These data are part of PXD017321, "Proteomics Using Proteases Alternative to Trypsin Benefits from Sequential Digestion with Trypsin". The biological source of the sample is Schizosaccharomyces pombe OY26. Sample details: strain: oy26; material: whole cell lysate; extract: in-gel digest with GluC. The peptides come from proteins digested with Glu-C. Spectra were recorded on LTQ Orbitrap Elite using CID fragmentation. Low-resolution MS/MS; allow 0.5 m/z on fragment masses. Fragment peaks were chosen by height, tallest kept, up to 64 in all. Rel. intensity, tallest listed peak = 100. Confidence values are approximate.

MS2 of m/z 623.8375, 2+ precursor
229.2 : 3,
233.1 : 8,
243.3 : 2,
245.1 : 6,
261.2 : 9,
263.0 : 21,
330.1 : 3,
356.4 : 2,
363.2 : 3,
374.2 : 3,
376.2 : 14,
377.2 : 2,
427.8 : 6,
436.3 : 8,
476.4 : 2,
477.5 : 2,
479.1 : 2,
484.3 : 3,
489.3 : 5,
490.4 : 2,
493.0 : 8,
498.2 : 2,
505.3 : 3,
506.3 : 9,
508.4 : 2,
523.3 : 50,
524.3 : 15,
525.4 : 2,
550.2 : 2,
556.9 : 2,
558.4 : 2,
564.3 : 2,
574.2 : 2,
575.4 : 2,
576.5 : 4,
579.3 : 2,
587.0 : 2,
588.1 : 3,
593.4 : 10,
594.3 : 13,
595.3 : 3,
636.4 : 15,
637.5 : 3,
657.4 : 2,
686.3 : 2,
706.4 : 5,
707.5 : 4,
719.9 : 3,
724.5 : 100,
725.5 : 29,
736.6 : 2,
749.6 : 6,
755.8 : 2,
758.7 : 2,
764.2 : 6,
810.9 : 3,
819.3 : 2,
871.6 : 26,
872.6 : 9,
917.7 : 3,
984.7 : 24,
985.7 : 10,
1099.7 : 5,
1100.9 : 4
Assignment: KNSPAIIFIDE
Probability correct: 99%
Chemical formula: C57H91N13O18
Precursor error: -0.0 ppm
Backbone bonds with an ion: 7 of 10
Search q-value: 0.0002
Precursor neutral mass: 1245.660 Da
Order not shown by the fragments: K1-N2, S3-A5
Fragment matches: 243.3 is b2; 245.1 is y2-H2O; 263.0 is y2; 376.2 is y3; 377.2 is y3 M+1; 498.2 is b5; 505.3 is y4-H2O; 523.3 is y4; 524.3 is y4 M+1; 593.4 is b6-H2O; 594.3 is b6-NH3; 595.3 is b6-NH3 M+1; 636.4 is y5; 637.5 is y5 M+1; 724.5 is b7; 725.5 is b7 M+1; 871.6 is b8; 872.6 is b8 M+1; 984.7 is b9; 985.7 is b9 M+1; 1099.7 is b10; 1100.9 is b10 M+1